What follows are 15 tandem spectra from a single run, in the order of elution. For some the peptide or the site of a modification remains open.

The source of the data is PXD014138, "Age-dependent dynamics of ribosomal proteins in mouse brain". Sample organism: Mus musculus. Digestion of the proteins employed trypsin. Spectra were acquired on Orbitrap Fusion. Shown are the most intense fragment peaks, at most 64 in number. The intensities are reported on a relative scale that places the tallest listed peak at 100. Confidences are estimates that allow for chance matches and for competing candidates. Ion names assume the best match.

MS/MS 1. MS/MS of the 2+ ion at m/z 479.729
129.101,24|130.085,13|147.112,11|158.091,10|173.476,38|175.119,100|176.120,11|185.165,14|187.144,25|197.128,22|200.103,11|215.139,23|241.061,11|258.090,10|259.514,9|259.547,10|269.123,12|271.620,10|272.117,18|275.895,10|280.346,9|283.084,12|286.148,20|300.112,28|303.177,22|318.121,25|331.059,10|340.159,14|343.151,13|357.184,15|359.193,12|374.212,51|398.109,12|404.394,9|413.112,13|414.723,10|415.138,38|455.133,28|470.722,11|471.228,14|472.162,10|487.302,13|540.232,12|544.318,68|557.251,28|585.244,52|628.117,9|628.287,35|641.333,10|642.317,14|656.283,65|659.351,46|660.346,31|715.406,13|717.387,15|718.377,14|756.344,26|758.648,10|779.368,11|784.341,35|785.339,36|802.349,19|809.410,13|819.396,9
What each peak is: 175.119 y1, 303.177 y2, 374.212 y3, 487.302 y4, 544.318 y5, 659.351 y6, 300.112 b2, 415.138 b3, 472.162 b4, 585.244 b5, 656.283 b6, 784.341 b7, 158.091 y1-17, 286.148 y2-17, 357.184 y3-17, 641.333 y6-18, 642.317 y6-17, 283.084 b2-17, 398.109 b3-17, 455.133 b4-17, 272.117 a2, 557.251 a5, 628.287 a6, 756.344 a7, 470.722 precursor-18(2+), 200.103 AQ internal, 471.228 precursor-18(2+) iso1
Top hit: C[+39.9949]RDGLAQR [0.75]

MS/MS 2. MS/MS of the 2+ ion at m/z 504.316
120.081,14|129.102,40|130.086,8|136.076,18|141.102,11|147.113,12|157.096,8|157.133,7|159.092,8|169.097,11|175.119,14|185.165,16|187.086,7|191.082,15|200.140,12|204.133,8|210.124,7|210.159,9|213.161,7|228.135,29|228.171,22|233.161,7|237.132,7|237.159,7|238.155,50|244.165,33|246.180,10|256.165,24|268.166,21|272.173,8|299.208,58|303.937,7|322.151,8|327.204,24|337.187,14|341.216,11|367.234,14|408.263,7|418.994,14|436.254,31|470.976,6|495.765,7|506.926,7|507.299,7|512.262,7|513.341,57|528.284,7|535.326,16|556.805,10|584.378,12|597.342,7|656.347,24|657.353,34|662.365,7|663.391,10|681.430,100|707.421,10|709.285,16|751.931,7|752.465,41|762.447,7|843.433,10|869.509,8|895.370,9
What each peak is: 147.113 y1, 246.180 y2, 513.341 y5, 584.378 y6, 681.430 y7, 341.216 y7(2+), 752.465 y8, 157.096 b1, 256.165 b2, 327.204 b3, 663.391 b7, 762.447 b8, 130.086 y1-17, 238.155 b2-18, 129.102 a1, 228.171 a2, 299.208 a3, 141.102 AP-28 internal, 169.097 AP internal, 268.166 VAP internal, 337.187 APAP internal, 367.234 PAVV internal, 436.254 PAPAV internal, 535.326 PAPAVV internal
Top hit: [+27.9949]-KVAPAPAVVK [0.85]
Calculated monoisotopic mass: 1006.6175 Da
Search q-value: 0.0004
From protein: Large ribosomal subunit protein eL8 (Rpl7a, P12970)
Organism: Mus musculus

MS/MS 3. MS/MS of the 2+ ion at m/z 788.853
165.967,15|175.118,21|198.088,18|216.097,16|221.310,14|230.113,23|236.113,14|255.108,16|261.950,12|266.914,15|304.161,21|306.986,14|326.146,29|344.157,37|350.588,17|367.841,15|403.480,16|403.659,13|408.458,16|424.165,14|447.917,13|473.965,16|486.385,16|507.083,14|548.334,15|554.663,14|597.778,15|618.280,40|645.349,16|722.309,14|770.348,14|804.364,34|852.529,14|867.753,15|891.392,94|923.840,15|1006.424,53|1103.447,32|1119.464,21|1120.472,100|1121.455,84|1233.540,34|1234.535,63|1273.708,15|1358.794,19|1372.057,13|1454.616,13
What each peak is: 175.118 y1, 304.161 y2, 618.280 y5, 804.364 y6, 891.392 y7, 1006.424 y8, 1120.472 y9, 1233.540 y10, 216.097 b2, 344.157 b3, 1103.447 y9-17, 198.088 b2-18, 326.146 b3-18, 230.113 TQ internal
Top hit: NTQINN[+0.9840]SWGQEER [0.99]
Calculated monoisotopic mass: 1575.6914 Da
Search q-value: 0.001
From protein: Galectin-9 (Lgals9, O08573)
Organism: Mus musculus

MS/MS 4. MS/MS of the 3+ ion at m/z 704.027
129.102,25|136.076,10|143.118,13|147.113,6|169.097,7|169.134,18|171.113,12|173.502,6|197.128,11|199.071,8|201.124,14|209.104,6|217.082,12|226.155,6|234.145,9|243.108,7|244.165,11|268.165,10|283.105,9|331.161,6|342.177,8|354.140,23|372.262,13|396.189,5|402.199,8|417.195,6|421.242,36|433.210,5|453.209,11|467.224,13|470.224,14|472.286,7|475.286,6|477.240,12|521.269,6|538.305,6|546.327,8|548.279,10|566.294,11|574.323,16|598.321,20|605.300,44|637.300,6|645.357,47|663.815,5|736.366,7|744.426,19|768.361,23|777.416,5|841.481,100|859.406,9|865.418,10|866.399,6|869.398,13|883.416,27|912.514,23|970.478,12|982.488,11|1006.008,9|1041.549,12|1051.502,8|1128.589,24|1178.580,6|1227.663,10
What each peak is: 147.113 y1, 244.165 y2, 372.262 y3, 574.323 y5, 645.357 y6, 744.426 y7, 841.481 y8, 421.242 y8(2+), 912.514 y9, 1041.549 y10, 1128.589 y11, 1227.663 y12, 970.478 y19(2+), 1006.008 y20(2+), 171.113 b2, 453.209 b5, 566.294 b6, 883.416 b9, 982.488 b10, 129.102 y1-18, 226.155 y2-18, 548.279 b6-18, 736.366 b8-18, 866.399 b9-17, 1051.502 b11-18, 143.118 a2, 169.097 AP internal, 169.134 PV-28 internal, 197.128 PV internal, 199.071 SE-18 internal, 201.124 IS internal, 217.082 SE internal, 268.165 APV internal, 283.105 D[-18.0106]GQ internal, 331.161 SDK internal, 354.140 AD[-18.0106]GQ internal, 396.189 D[-18.0106]GQI internal, 402.199 ASDK internal, 417.195 STEV internal, 470.224 PVASD internal, 598.321 PVASDK internal
Top hit: VAD[-18.0106]GQISTEVSEAPVASDKPK [0.85]
Calculated monoisotopic mass: 2109.0590 Da
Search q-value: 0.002

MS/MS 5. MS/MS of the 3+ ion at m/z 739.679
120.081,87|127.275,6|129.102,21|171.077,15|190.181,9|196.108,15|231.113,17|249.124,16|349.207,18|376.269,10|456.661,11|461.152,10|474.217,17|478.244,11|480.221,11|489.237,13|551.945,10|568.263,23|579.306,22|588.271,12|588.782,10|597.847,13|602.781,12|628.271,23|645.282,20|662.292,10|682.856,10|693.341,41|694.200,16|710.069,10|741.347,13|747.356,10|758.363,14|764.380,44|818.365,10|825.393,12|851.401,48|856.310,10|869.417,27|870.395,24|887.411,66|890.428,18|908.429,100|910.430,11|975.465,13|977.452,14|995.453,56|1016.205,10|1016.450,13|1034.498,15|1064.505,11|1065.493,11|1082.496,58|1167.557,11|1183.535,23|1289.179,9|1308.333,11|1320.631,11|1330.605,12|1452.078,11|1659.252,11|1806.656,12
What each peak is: 349.207 y3, 478.244 y4, 579.306 y5, 693.341 y6, 764.380 y7, 851.401 y8, 908.429 y9, 995.453 y10, 1082.496 y11, 1183.535 y12, 1330.605 y13, 474.217 b4, 588.271 b5, 645.282 b6, 758.363 b7, 887.411 b8, 1034.498 b9, 568.263 b10(2+), 870.395 b17(2+), 129.102 y1-18, 231.113 y4-17(2+), 747.356 y7-17, 890.428 y9-18, 977.452 y10-18, 489.237 y10-18(2+), 1064.505 y11-18, 741.347 b7-17, 869.417 b8-18, 1016.450 b9-18, 602.781 b11-18(2+), 249.124 FT internal, 120.081 imm F
Top hit: [+27.9949]-TKSENGLEFTSSGSANTETTK [0.75]; or T[+27.9949]KSENGLEFTSSGSANTETTK [0.05]; or TKS[+27.9949]ENGLEFTSSGSANTETTK [0.05]
From protein: Non-selective voltage-gated ion channel VDAC1 (Vdac1, Q60932)
Organism: Mus musculus

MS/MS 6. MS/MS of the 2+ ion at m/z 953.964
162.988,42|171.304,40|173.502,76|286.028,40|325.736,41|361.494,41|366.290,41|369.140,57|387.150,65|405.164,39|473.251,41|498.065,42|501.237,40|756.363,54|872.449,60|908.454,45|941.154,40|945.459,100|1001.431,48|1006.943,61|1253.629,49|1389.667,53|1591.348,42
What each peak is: 1389.667 y12, 405.164 b4, 756.363 b7, 1001.431 b9, 387.150 b4-18, 945.459 precursor-17(2+)
Top hit: [+27.9949]-STSTLHTNMTTLTTNQK [0.40]

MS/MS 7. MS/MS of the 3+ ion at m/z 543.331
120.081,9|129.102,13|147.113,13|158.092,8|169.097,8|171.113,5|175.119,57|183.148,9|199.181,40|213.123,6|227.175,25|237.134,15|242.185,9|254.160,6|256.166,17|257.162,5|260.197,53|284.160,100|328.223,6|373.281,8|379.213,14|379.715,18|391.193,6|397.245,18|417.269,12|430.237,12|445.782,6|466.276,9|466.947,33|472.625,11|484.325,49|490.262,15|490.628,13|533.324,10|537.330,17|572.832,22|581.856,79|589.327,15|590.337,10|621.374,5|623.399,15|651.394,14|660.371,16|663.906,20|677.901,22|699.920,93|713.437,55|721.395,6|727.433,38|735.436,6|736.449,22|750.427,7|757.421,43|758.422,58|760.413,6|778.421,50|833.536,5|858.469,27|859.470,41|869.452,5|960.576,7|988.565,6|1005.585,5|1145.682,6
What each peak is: 175.119 y1, 484.325 y4, 533.324 y10(2+), 581.856 y11(2+), 472.625 y13(3+), 213.123 b2, 466.276 b4, 721.395 b7, 778.421 b8, 988.565 b10, 572.832 b11(2+), 677.901 b13(2+), 727.433 b14(2+), 158.092 y1-17, 257.162 y2-17, 623.399 y5-17, 833.536 y7-17, 417.269 y7-17(2+), 445.782 y8-17(2+), 1145.682 y11-17, 651.394 y12-17(2+), 699.920 y13-17(2+), 735.436 y14-17(2+), 760.413 b8-18, 750.427 a8, 537.330 precursor-18(3+), 169.097 AP internal, 254.160 PR internal
Top hit: [+27.9949]-IAPRPASGPIRPIVR [0.85]
Calculated monoisotopic mass: 1626.9682 Da
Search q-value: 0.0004
From protein: Large ribosomal subunit protein eL13 (Rpl13, P47963)
Organism: Mus musculus

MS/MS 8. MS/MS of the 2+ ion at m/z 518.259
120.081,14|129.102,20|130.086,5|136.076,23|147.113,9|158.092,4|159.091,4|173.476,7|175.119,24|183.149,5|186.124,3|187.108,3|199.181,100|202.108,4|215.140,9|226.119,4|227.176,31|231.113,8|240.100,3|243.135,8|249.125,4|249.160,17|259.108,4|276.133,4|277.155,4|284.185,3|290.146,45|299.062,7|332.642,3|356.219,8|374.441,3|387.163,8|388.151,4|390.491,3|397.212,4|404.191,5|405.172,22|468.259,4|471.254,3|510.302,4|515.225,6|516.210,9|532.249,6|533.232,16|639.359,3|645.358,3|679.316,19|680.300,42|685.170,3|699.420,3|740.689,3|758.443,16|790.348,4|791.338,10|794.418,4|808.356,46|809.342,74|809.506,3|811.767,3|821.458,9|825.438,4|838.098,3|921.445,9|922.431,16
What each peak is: 175.119 y1, 290.146 y2, 405.172 y3, 533.232 y4, 680.300 y5, 809.342 y6, 922.431 y7, 227.176 b2, 356.219 b3, 158.092 y1-17, 387.163 y3-18, 388.151 y3-17, 515.225 y4-18, 516.210 y4-17, 791.338 y6-18, 199.181 a2, 215.140 LE-28 internal, 243.135 LE internal, 276.133 FQ internal, 120.081 imm F
Top hit: LLEFQN[+0.9840]DR [0.95]
Calculated monoisotopic mass: 1034.5033 Da
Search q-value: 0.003

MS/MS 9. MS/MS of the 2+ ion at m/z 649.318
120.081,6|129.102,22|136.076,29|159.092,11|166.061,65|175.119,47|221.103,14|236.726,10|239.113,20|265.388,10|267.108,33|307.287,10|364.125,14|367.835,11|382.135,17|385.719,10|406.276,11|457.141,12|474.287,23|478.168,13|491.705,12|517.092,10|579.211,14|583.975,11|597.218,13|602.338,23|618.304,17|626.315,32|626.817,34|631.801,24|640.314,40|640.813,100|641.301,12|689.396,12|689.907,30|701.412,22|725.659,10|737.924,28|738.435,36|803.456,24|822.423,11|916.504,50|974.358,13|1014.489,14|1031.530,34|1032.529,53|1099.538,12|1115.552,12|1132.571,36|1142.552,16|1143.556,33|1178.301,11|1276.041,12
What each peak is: 175.119 y1, 474.287 y3, 602.338 y4, 701.412 y5, 916.504 y7, 1031.530 y8, 1132.571 y9, 166.061 b1, 267.108 b2, 382.135 b3, 597.218 b5, 1014.489 y8-17, 1115.552 y9-17, 364.125 b3-18, 478.168 b4-18, 579.211 b5-18, 239.113 a2, 640.314 precursor-18(2+), 640.813 precursor-17(2+), 159.092 imm W
Top hit: [+27.9949]-HTDNTVQWLR [0.90]
Calculated monoisotopic mass: 1296.6211 Da
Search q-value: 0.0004
From protein: Ras GTPase-activating-like protein IQGAP2 (Iqgap2, Q3UQ44)
Organism: Mus musculus

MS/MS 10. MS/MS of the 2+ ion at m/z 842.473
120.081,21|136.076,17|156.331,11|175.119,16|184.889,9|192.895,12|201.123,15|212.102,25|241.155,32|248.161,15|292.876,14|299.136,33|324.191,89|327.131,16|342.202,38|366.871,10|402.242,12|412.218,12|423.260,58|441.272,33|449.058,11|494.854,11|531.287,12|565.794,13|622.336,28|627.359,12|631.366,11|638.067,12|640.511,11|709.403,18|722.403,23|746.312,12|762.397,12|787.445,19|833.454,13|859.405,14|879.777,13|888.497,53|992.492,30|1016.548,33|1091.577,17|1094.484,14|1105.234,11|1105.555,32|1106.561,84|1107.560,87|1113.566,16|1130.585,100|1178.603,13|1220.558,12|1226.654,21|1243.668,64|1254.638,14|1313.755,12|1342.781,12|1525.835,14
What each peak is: 175.119 y1, 402.242 y3, 531.287 y4, 787.445 y6, 888.497 y7, 1016.548 y8, 1130.585 y9, 565.794 y9(2+), 1243.668 y10, 622.336 y10(2+), 722.403 y12(2+), 241.155 b2, 342.202 b3, 441.272 b4, 1113.566 y9-17, 1226.654 y10-17, 324.191 b3-18, 423.260 b4-18, 833.454 precursor-18(2+), 201.123 TV internal
Top hit: [+27.9949]-VLTVINQTQKENLR [0.85]
Calculated monoisotopic mass: 1682.9315 Da
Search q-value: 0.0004
From protein: Large ribosomal subunit protein uL29 (Rpl35, Q6ZWV7)
Organism: Mus musculus

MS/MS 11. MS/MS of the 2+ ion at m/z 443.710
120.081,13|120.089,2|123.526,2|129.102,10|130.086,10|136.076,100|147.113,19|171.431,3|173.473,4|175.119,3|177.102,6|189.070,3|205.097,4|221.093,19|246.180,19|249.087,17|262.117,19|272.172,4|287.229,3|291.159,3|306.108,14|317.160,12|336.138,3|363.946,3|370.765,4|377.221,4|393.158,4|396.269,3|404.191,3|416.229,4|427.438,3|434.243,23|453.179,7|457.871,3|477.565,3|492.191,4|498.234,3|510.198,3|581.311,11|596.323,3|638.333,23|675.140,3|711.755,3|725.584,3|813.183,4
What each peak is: 147.113 y1, 246.180 y2, 377.221 y3, 434.243 y4, 581.311 y5, 291.159 y5(2+), 638.333 y6, 249.087 b2, 306.108 b3, 453.179 b4, 510.198 b5, 129.102 y1-18, 130.086 y1-17, 416.229 y4-18, 492.191 b5-18, 221.093 a2, 177.102 GF-28 internal, 189.070 GM internal, 205.097 GF internal, 262.117 GFG internal, 336.138 FGM internal, 393.158 GFGM internal, 120.081 imm F, 136.076 imm Y
Top hit: [+27.9949]-GYGFGMVK [0.85]
Calculated monoisotopic mass: 885.4055 Da
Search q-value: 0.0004
From protein: Non-selective voltage-gated ion channel VDAC3 (Vdac3, Q60931)
Organism: Mus musculus

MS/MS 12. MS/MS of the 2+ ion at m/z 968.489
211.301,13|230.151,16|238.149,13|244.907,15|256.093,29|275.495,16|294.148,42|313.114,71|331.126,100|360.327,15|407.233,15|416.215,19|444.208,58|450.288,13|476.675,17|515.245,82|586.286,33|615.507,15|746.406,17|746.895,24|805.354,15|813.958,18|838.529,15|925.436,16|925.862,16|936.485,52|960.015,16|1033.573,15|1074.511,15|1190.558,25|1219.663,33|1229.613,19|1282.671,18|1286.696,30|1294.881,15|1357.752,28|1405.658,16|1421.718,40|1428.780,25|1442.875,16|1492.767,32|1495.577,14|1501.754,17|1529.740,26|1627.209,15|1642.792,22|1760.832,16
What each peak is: 294.148 y2, 407.233 y3, 746.406 y6, 1033.573 y8, 1219.663 y10, 1421.718 y12, 1492.767 y13, 746.895 y13(2+), 331.126 b4, 444.208 b5, 515.245 b6, 586.286 b7, 1190.558 b12, 1529.740 b15, 230.151 y2-64, 1286.696 y11-64, 256.093 b3-18, 313.114 b4-18, 416.215 a5, 1501.754 a15, 936.485 precursor-64(2+)
Top hit: [+27.9949]-SGTGIAAMSVMRPELIM[+15.9949]K [0.90]
Calculated monoisotopic mass: 1934.9628 Da
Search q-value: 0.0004
From protein: V-type proton ATPase 16 kDa proteolipid subunit c (Atp6v0c, P63082)
Organism: Mus musculus

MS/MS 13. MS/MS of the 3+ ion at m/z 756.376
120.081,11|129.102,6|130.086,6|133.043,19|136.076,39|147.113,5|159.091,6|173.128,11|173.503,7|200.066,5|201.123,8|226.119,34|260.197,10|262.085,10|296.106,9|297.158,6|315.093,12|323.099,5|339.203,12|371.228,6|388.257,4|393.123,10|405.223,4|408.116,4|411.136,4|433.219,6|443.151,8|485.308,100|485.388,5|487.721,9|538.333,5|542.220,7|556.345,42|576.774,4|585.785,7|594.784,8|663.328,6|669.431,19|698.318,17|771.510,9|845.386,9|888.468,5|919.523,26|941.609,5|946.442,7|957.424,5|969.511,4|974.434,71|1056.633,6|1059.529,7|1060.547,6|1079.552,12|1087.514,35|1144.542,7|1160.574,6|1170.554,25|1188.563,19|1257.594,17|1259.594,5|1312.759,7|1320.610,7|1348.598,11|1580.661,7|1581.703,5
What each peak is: 147.113 y1, 260.197 y2, 388.257 y3, 485.308 y4, 556.345 y5, 669.431 y6, 919.523 y8, 1079.552 y9, 200.066 b2, 315.093 b3, 443.151 b4, 542.220 b5, 698.318 b6, 845.386 b7, 974.434 b8, 487.721 b8(2+), 1087.514 b9, 1188.563 b10, 594.784 b10(2+), 1348.598 b11, 129.102 y1-18, 130.086 y1-17, 371.228 y3-17, 1170.554 b10-18, 585.785 b10-18(2+), 946.442 a8, 1160.574 a10, 173.128 SL-28 internal, 201.123 SL internal, 226.119 PQ internal, 262.085 TC[+57.0215] internal, 297.158 APQ internal, 339.203 PQI internal, 393.123 C[+57.0215]YS-18 internal, 411.136 C[+57.0215]YS internal, 433.219 RFE internal, 120.081 imm F, 133.043 imm C(cam), 136.076 imm Y
Top hit: [+27.9949]-GNDQVRFELTC[+57.0215]YSLAPQIK [0.85]
Calculated monoisotopic mass: 2266.1052 Da
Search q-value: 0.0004
From protein: Argininosuccinate synthase (Ass1, P16460)
Organism: Mus musculus

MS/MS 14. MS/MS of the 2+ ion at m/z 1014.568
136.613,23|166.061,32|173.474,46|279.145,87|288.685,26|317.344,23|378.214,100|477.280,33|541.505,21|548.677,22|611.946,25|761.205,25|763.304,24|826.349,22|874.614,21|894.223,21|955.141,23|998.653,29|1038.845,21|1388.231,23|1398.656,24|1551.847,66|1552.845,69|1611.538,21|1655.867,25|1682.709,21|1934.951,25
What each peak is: 1551.847 y14, 166.061 b1, 279.145 b2, 378.214 b3, 477.280 b4, 1552.845 y14 iso1
Top hit: [+27.9949]-HLVVPNVQTGQLEPLLSR [0.35]

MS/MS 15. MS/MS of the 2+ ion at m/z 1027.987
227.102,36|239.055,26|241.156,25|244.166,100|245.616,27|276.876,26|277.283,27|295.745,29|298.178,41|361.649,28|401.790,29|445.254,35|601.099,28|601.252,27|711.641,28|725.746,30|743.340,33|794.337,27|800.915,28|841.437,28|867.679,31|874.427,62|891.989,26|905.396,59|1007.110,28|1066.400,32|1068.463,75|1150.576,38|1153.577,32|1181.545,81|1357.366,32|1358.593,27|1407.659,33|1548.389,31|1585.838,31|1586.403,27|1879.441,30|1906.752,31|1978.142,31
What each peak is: 244.166 y2, 874.427 y7, 1150.576 y9, 241.156 b2, 298.178 b3, 905.396 b7, 1068.463 b8, 1181.545 b9
Top hit: [+27.9949]-VLGFC[+57.0215]HYYLPEEQFPK [0.40]